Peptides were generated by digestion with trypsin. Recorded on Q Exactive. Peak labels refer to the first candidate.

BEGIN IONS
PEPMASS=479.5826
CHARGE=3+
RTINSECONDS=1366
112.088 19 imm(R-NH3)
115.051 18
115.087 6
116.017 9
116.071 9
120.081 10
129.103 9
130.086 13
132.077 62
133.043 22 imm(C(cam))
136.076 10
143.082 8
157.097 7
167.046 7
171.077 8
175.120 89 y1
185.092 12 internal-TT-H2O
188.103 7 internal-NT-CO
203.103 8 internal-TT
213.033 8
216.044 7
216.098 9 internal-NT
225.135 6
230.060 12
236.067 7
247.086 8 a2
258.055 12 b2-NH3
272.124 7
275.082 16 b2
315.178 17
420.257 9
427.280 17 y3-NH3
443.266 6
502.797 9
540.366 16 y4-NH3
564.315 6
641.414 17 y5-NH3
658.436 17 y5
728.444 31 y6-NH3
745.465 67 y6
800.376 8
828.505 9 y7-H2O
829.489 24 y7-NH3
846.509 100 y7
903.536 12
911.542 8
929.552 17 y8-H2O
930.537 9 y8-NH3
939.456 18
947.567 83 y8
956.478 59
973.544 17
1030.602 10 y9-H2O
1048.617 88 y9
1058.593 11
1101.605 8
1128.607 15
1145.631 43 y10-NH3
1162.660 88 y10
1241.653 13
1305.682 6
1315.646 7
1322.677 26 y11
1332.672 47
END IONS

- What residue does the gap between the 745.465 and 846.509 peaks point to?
  Gap 101.044: threonine (T), residue mass 101.048.

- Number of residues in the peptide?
  Number of residues: 12.

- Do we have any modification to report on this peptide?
  Yes, specifically carbamidomethylation on C2.

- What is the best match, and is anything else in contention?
    NC(+57.02)NTTTSTIIRR (99%)

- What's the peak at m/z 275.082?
  mz=275.082; ion=b2; description=the first 2 residues (NC), charge 1+

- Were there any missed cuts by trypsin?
  1, namely after R11.

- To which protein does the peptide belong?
  DUF4105 domain-containing protein (FUT82_14445, A0AAE6M931, Treponema phagedenis), residues 162 to 173 (not unique: other genes encoding it, 1).

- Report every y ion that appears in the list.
  y1, y5, y6, y7, y8, y9, y10 and y11.